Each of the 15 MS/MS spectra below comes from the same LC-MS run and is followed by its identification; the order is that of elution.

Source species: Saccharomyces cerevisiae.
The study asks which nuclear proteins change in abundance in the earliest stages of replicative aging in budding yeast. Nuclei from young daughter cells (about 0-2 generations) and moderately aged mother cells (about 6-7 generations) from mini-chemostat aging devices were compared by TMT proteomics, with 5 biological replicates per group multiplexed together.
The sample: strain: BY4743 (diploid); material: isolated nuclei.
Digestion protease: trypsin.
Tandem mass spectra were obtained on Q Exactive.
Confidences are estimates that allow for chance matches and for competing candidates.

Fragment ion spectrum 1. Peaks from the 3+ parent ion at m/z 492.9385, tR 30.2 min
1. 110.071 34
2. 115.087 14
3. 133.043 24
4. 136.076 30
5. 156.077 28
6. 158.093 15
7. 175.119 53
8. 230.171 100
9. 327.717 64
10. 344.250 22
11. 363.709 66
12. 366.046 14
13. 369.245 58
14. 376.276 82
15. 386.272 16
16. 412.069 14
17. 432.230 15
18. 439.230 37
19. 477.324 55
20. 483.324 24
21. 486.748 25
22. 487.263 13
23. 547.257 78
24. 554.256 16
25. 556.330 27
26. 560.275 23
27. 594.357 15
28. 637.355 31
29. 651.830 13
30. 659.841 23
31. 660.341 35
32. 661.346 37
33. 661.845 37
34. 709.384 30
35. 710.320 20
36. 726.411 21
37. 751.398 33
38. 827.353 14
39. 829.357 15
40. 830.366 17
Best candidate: [TMT6plex]-RPQDNC[Carbamidomethyl]TK[TMT6plex]
Estimated confidence: 0.99
Theoretical neutral mass: 1475.7920 Da
Precursor error: +1.1 ppm
Share of listed intensity explained: 40%
Ions assigned: tag ion 230.171, y1 376.276, b4 2+ 363.709, y2 477.324, y4 751.398, y3 637.355, b4-NH3 709.384, Imm-C(cam) 133.043, b2 483.324, b4 726.411, b1 386.272, b3-NH3 594.357, precursor-NH3 3+ 487.263

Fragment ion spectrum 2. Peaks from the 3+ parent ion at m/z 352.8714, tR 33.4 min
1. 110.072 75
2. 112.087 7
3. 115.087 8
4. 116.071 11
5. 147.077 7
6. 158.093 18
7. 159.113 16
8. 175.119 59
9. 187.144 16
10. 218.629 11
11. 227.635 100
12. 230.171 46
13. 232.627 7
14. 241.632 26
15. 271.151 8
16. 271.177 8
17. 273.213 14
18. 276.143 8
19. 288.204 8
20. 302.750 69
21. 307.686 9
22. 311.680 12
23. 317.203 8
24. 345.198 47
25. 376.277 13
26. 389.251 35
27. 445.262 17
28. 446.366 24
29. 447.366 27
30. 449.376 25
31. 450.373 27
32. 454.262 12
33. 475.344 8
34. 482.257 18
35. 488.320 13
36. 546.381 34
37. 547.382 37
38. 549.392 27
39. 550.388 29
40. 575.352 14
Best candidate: [TMT6plex]-DHSVTLR
Estimated confidence: 0.99
Theoretical neutral mass: 1055.5926 Da
Precursor error: -0.3 ppm
Share of listed intensity explained: 43%
Ions assigned: Imm-H 110.072, y1 175.119, b1 345.198, tag ion 230.171, y3 389.251, b2 2+ 241.632, y1-NH3 158.093, b2 482.257, y5 575.352, y4 488.320, a2 454.262, a1 317.203, y2-NH3 271.177, y2 288.204, b3-H2O 2+ 276.143, Imm-R-NH3 112.087, b2-H2O 2+ 232.627

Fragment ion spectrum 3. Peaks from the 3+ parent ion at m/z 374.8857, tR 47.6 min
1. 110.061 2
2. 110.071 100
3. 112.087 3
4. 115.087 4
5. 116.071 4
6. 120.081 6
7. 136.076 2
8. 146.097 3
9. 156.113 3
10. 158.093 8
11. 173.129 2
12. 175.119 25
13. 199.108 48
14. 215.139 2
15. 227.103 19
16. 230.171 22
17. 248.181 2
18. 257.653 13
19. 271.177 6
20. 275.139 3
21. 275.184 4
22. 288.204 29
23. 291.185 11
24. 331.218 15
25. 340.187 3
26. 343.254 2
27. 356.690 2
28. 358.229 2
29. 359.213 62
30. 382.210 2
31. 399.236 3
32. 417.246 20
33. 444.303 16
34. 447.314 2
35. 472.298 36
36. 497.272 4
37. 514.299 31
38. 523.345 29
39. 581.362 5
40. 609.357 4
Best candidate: [TMT6plex]-ELHPELR
Estimated confidence: 0.99
Theoretical neutral mass: 1121.6396 Da
Precursor error: -3.8 ppm
Share of listed intensity explained: 84%
Ions assigned: Imm-H 110.071, b1 359.213, internal-PE-CO 199.108, b2 472.298, y4 514.299, y2 288.204, y1 175.119, tag ion 230.171, y3 417.246, internal-PE 227.103, a2 444.303, a1 331.218, y4 2+ 257.653, y1-NH3 158.093, y2-NH3 271.177, a3 581.362, y4-NH3 497.272, b3 609.357, y3-H2O 399.236, Imm-R-NH3 112.087, internal-PEL 340.187

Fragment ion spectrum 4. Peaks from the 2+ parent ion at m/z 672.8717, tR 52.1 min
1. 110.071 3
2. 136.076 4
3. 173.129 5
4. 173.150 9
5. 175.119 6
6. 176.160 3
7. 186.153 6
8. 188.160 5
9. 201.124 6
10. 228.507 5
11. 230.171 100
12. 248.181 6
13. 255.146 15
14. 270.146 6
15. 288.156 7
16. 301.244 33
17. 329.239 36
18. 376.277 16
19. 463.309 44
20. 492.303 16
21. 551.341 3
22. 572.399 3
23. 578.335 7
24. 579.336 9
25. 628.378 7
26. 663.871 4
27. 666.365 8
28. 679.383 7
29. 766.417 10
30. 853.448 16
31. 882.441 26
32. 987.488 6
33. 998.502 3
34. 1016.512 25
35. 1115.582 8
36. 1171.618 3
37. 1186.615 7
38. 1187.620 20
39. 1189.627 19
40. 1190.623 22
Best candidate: [TMT6plex]-VYSSTDSK[TMT6plex]
Estimated confidence: 0.99
Theoretical neutral mass: 1343.7338 Da
Precursor error: -3.7 ppm
Share of listed intensity explained: 67%
Ions assigned: tag ion 230.171, y2 463.309, b1 329.239, a1 301.244, b6 882.441, y7 1016.512, y6 853.448, y1 376.277, b2 492.303, y5 766.417, b3 579.336, b4 666.365, y3 578.335, y4 679.383, precursor-H2O 2+ 663.871, Imm-Y 136.076, a3 551.341, y7-H2O 998.502

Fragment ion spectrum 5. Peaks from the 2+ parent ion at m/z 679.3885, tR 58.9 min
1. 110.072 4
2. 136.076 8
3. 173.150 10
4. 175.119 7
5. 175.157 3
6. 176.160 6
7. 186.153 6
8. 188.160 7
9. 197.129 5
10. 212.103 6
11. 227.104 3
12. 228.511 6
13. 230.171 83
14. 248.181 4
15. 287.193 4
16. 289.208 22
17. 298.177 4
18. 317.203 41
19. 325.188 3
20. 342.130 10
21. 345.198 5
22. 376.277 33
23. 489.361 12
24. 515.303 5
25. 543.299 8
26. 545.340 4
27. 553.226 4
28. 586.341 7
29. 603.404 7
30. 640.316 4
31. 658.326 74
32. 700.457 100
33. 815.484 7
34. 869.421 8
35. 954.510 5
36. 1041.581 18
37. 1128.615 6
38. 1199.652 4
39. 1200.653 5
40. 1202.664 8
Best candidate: [TMT6plex]-SPEDPNIK[TMT6plex]
Estimated confidence: 0.99
Theoretical neutral mass: 1356.7655 Da
Precursor error: -2.2 ppm
Share of listed intensity explained: 79%
Ions assigned: y4 700.457, tag ion 230.171, b4 658.326, b1 317.203, y1 376.277, a1 289.208, y7 1041.581, y2 489.361, internal-PED 342.130, b6 869.421, b3 543.299, y3 603.404, y5 815.484, internal-PN 212.103, a3 515.303, b4-H2O 640.316, internal-PEDPN 553.226, internal-PE 227.104, internal-PNI 325.188

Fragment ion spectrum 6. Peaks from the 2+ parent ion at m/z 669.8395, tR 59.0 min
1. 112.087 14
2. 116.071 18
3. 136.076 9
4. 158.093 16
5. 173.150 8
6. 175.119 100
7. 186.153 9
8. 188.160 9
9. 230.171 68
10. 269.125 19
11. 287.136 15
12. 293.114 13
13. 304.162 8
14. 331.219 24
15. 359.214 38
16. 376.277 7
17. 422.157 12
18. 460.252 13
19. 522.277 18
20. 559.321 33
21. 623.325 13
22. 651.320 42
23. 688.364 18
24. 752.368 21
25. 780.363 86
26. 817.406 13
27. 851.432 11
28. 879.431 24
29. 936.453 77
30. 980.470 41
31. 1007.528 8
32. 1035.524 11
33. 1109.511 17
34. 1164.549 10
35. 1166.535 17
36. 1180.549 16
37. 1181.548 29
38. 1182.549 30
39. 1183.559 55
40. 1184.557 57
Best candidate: [TMT6plex]-EYEEVGVER
Estimated confidence: 0.99
Theoretical neutral mass: 1337.6666 Da
Precursor error: -1.6 ppm
Share of listed intensity explained: 71%
Ions assigned: y1 175.119, b4 780.363, b6 936.453, tag ion 230.171, b3 651.320, y8 980.470, b1 359.214, y5 559.321, b5 879.431, a1 331.219, a4 752.368, y6 688.364, b2 522.277, y1-NH3 158.093, y2-NH3 287.136, Imm-R-NH3 112.087, internal-YE 293.114, a3 623.325, y7 817.406, y4 460.252, internal-YEE 422.157, b7 1035.524, a5 851.432, Imm-Y 136.076, y2 304.162, a7 1007.528

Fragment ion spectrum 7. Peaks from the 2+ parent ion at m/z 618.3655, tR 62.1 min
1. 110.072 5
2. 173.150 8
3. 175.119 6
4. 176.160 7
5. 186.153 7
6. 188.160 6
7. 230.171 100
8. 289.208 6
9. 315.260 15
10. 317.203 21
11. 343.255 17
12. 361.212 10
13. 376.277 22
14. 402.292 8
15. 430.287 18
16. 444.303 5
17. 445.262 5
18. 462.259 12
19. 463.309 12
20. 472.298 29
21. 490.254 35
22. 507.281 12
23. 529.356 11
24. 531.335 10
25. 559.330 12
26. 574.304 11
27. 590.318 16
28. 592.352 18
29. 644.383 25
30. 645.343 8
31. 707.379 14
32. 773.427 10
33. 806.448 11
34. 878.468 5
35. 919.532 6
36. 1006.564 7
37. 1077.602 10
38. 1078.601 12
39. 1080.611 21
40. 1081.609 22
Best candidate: [TMT6plex]-SLVDESK[TMT6plex]
Estimated confidence: 0.99
Theoretical neutral mass: 1234.7175 Da
Precursor error: -0.8 ppm
Share of listed intensity explained: 47%
Ions assigned: tag ion 230.171, b4 644.383, y1 376.277, b1 317.203, b2 430.287, y3 592.352, y4 707.379, y2 463.309, y5 806.448, b3 529.356, b5 773.427, a2 402.292, a1 289.208, y6 919.532

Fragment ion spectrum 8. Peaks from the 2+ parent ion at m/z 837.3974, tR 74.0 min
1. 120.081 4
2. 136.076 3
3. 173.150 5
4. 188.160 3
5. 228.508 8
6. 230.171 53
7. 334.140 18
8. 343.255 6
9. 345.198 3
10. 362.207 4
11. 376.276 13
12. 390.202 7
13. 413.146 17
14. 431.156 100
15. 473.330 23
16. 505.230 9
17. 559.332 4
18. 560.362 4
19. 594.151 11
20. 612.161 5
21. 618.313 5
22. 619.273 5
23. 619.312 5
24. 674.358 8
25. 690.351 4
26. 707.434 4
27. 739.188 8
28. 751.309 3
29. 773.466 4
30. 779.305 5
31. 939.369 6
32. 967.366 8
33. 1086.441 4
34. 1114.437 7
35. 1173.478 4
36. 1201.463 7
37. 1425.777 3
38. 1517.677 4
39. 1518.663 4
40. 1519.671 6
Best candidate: [TMT6plex]-C[Carbamidomethyl]DNC[Carbamidomethyl]GMFSPK[TMT6plex]
Estimated confidence: 0.99
Theoretical neutral mass: 1672.7777 Da
Precursor error: +1.5 ppm
Share of listed intensity explained: 42%
Ions assigned: tag ion 230.171, y2 473.330, y1 376.276, b2 505.230, b6 967.366, b7 1114.437, b8 1201.463, b1 390.202, a6 939.369, b3 619.273, b4 779.305, y4 707.434, a7 1086.441, a1 362.207, y3 560.362, Imm-F 120.081, a8 1173.478, a4 751.309

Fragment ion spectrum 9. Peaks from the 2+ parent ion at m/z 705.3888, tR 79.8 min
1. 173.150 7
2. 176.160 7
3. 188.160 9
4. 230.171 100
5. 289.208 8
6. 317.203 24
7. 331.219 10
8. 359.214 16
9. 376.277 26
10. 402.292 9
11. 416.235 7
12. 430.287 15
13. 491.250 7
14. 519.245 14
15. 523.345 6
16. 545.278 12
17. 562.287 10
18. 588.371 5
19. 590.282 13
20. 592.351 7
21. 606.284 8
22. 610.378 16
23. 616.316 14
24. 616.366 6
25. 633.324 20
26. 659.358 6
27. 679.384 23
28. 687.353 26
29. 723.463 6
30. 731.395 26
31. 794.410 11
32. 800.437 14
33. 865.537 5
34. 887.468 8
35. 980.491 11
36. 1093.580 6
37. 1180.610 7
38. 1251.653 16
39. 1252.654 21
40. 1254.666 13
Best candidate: [TMT6plex]-SLWDSSEK[TMT6plex]
Estimated confidence: 0.99
Theoretical neutral mass: 1408.7604 Da
Precursor error: +1.9 ppm
Share of listed intensity explained: 48%
Ions assigned: tag ion 230.171, y1 376.277, b4 731.395, b1 317.203, y4 679.384, b2 430.287, y6 980.491, y5 794.410, a2 402.292, a1 289.208, y3 592.351, y7 1093.580, b3 616.366, a3 588.371

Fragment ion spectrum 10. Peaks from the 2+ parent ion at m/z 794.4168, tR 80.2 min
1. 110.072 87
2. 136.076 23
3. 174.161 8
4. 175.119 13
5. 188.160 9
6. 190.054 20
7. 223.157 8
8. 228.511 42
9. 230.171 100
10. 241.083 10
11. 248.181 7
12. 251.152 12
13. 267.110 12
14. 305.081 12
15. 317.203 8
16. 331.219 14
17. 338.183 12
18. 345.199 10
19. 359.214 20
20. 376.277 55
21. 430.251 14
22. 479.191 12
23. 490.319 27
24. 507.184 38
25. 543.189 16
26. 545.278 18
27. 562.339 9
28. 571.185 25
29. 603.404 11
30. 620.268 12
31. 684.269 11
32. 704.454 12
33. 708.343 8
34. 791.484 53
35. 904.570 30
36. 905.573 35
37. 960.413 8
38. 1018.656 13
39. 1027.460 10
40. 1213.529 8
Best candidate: [Acetyl]-M[Oxidation]DEHLISTINK[TMT6plex]
Estimated confidence: 0.99
Theoretical neutral mass: 1586.8177 Da
Precursor error: +0.8 ppm
Share of listed intensity explained: 69%
Ions assigned: tag ion 230.171, Imm-H 110.072, y1 376.277, y5 791.484, b4-CH4SO 507.184, y6 13C 905.573, y6 904.570, y2 490.319, b4 571.185, b1 190.054, a4 543.189, b2 305.081, y4 704.454, internal-HL 251.152, b5-CH4SO 620.268, internal-EH 267.110, b5 684.269, y3 603.404, b2-CH4SO 241.083, internal-HL-CO 223.157

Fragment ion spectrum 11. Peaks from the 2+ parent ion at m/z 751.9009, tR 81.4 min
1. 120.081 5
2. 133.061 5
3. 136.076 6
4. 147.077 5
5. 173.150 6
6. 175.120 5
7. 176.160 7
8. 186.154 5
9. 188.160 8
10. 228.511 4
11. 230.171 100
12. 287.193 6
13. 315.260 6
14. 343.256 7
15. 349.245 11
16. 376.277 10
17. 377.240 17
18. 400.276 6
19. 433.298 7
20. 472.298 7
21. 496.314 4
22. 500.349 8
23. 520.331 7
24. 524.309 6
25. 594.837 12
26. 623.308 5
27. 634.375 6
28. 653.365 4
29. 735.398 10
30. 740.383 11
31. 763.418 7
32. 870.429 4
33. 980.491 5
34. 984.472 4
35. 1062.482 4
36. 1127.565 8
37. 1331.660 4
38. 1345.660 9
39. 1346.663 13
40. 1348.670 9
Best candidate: [TMT6plex]-FFTDENSGK[TMT6plex]
Estimated confidence: 0.99
Theoretical neutral mass: 1501.7819 Da
Precursor error: +3.6 ppm
Share of listed intensity explained: 51%
Ions assigned: tag ion 230.171, b1 377.240, b4 740.383, a1 349.245, y1 376.277, y5 763.418, y3 520.331, y2 433.298, y4 634.375, b2 524.309, Imm-F 120.081, a2 496.314

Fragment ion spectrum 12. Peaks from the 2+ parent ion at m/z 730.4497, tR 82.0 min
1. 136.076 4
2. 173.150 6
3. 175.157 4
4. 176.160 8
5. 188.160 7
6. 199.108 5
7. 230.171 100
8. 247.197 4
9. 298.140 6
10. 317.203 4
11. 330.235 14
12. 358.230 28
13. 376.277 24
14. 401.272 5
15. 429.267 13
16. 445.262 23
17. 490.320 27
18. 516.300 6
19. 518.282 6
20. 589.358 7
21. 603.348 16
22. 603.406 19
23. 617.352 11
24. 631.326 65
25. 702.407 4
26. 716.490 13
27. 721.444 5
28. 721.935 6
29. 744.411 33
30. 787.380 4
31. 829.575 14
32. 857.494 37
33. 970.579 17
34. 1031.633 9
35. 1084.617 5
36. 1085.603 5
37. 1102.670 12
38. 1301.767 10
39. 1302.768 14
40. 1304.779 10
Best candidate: [TMT6plex]-QASDILINK[TMT6plex]
Estimated confidence: 0.99
Theoretical neutral mass: 1458.8812 Da
Precursor error: +2.5 ppm
Share of listed intensity explained: 74%
Ions assigned: tag ion 230.171, b4 631.326, b6 857.494, b5 744.411, b1 358.230, y2 490.320, y1 376.277, y3 603.406, b7 970.579, a1 330.235, y5 829.575, b2 429.267, y4 716.490, y8 1102.670, y7 1031.633, b3 516.300, precursor-NH3 2+ 721.935, b8 1084.617, precursor-H2O 2+ 721.444, a2 401.272

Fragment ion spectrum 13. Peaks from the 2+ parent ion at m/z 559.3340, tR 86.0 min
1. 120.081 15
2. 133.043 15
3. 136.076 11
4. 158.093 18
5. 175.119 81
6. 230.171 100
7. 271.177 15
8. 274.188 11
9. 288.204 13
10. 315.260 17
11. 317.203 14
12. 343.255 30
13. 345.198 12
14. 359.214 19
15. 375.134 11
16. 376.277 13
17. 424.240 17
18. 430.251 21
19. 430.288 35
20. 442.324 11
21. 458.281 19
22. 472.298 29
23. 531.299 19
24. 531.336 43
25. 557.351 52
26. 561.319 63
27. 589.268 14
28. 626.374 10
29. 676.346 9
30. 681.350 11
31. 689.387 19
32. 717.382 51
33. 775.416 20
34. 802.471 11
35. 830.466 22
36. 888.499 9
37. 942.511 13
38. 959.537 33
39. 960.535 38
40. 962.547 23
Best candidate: [TMT6plex]-IVDC[Carbamidomethyl]IIR
Estimated confidence: 0.98
Theoretical neutral mass: 1116.6528 Da
Precursor error: +0.6 ppm
Share of listed intensity explained: 57%
Ions assigned: tag ion 230.171, y1 175.119, y4 561.319, b3 557.351, b4 717.382, b1 343.255, b5 830.466, y6 775.416, a4 689.387, y1-NH3 158.093, a1 315.260, Imm-C(cam) 133.043, y2-NH3 271.177, y2 288.204, internal-VDC[Carbamidomethyl] 375.134, a5 802.471, b2 442.324, y5 676.346

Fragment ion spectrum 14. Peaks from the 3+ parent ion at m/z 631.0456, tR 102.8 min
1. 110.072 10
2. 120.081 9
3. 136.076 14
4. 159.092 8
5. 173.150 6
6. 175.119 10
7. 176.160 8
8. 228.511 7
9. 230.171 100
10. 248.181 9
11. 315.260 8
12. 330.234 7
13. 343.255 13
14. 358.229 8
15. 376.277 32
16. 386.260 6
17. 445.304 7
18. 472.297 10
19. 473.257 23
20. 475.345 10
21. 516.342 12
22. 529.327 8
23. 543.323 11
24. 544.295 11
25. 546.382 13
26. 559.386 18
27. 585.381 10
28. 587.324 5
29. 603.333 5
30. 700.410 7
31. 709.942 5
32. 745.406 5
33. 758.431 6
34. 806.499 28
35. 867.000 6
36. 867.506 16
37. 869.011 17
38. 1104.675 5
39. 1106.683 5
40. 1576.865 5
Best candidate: [TMT6plex]-QDASPK[TMT6plex]PYAVK[TMT6plex]
Estimated confidence: 0.99
Theoretical neutral mass: 1890.1183 Da
Precursor error: -1.8 ppm
Share of listed intensity explained: 53%
Ions assigned: tag ion 230.171, y1 376.277, y5 806.499, b2 473.257, Imm-Y 136.076, y3 546.382, b3 544.295, b6 2+ 543.323, y2 475.345, b1 358.229, a1 330.234, b10 2+ 758.431, y9 2+ 709.942

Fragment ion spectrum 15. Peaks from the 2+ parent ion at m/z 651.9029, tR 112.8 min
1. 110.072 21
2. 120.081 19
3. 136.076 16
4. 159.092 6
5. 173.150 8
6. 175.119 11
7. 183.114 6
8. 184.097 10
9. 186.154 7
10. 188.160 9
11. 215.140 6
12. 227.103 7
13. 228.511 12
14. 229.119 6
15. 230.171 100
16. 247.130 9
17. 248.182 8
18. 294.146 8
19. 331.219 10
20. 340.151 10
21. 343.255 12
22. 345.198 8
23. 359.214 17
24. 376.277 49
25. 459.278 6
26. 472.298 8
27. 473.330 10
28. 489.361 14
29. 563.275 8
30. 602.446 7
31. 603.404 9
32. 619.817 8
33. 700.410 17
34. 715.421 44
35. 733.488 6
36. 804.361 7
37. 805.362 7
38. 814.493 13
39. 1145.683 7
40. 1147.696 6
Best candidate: [TMT6plex]-EILDLNK[TMT6plex]
Estimated confidence: 0.85
Theoretical neutral mass: 1301.7960 Da
Precursor error: -3.7 ppm
Share of listed intensity explained: 40%
Ions assigned: tag ion 230.171, y1 376.277, b1 359.214, b4 700.410, y5-NH3 814.493, a1 331.219, y3 603.404, b2 472.298